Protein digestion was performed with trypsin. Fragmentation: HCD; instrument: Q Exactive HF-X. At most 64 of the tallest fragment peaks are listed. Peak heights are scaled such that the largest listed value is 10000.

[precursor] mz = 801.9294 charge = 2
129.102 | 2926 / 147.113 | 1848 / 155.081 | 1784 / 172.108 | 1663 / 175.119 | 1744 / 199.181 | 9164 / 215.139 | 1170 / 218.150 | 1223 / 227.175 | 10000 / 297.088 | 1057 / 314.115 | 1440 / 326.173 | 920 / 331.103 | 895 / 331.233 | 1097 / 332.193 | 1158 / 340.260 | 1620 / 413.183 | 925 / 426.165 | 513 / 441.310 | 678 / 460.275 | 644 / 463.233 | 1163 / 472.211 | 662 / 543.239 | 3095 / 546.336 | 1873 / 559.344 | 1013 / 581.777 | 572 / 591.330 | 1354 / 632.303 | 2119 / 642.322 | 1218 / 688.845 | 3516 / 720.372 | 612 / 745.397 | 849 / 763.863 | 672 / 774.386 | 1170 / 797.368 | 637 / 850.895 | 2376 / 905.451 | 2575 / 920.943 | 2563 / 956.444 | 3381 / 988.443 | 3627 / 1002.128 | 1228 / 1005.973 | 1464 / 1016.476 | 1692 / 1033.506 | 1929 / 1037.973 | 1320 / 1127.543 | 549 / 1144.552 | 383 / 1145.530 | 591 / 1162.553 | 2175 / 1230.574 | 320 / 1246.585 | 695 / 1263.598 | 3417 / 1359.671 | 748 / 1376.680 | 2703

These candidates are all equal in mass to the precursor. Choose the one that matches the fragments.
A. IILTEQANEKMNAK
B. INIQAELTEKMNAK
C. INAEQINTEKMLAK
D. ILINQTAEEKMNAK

A (IILTEQANEKMNAK).

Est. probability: 0.99
Explained peaks: y1 = 147.11 | y2 = 218.15 | y3 = 332.19 | y4 = 463.23 | y5 = 591.33 | y6 = 720.37 | y8 = 905.45 | y9 = 1033.51 | y10 = 1162.55 | y10^2+ = 581.78 | y11 = 1263.60 | y11^2+ = 632.30 | y12 = 1376.68 | y12^2+ = 688.85 | b2 = 227.18 | b3 = 340.26 | b4 = 441.31 | y1-18 = 129.10 | y9-17 = 1016.48 | y10-18 = 1144.55 | y10-17 = 1145.53 | y11-17 = 1246.59 | y12-17 = 1359.67 | a2 = 199.18 | int(LT) = 215.14